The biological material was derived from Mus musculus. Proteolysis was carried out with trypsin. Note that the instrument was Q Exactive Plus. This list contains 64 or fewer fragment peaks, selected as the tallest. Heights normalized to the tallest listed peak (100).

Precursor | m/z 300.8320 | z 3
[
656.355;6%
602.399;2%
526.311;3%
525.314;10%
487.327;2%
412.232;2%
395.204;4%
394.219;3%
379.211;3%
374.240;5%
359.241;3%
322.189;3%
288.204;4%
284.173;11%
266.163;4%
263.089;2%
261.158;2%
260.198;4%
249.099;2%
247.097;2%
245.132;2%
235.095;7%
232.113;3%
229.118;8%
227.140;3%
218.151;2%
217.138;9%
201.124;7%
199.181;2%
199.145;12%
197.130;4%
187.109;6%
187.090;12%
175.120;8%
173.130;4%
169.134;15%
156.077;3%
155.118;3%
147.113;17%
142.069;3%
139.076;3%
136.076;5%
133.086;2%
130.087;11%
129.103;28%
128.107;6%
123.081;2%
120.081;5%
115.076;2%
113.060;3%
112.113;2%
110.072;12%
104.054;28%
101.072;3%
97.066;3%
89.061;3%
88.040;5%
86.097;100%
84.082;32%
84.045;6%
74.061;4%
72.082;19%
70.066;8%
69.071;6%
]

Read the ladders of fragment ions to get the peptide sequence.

Precursor: m/z 300.8320; charge: 3+; neutral mass: 899.474 Da.

y ions: C-terminus first, starting mass water plus a proton (19.018):
y1 147.113: +128.095 = K
y2 284.173: +137.060 = H
y3 412.232: +128.059 = Q
y4 525.314: +113.082 = L/I
y5 656.355: +131.041 = M
Gap between the last y ion and the whole peptide (MH+): 244.13 = a gap consistent with F + P, or L/I + M

That gives [244.13 Da]MLQHK; these steps do not settle the rest. L = Leu or Ile.

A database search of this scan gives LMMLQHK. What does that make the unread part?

244.13 = LM (calculated 244.125)
Its calculated mass is 899.472 Da, and the precursor gives 899.474.

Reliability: confident
Explained peaks: y1(2+) = 74.061 | immonium Q-17 = 84.045 | immonium K-17 = 84.082 | immonium L/I = 86.097 | immonium Q = 101.072 | immonium M = 104.054 | immonium H = 110.072 | y1-18 = 129.103 | y1-17 = 130.087 | y1 = 147.113 | a2 = 217.138 | int. MM-28 = 235.095 | b2 = 245.132 | int. MM = 263.089 | y2-18 = 266.163 | y2 = 284.173 | int. LQH = 379.211 | y3-18 = 394.219 | y3-17 = 395.204 | y3 = 412.232 | y4 = 525.314 | y5 = 656.355